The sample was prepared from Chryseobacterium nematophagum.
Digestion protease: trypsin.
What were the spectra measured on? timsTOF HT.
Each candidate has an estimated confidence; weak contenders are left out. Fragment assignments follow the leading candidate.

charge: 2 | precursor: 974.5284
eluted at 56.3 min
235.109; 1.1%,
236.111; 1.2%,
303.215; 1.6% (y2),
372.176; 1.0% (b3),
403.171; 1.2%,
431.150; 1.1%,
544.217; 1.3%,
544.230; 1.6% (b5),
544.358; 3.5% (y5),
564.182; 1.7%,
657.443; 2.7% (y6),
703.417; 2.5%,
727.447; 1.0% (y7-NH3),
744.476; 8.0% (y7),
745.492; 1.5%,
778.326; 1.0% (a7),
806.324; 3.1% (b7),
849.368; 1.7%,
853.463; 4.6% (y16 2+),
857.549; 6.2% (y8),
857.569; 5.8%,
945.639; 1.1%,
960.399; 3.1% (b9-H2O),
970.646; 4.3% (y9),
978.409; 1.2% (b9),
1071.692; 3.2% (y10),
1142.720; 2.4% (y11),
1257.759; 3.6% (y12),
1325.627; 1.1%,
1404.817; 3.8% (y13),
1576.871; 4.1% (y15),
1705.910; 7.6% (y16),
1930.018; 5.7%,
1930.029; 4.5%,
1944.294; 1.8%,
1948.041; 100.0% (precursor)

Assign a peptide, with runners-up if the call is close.
LEEGDFDATILSLAGIKR (0.99)

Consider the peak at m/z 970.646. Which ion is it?
At m/z 970.646: y9, corresponding to the last 9 residues (ILSLAGIKR), charge 1+.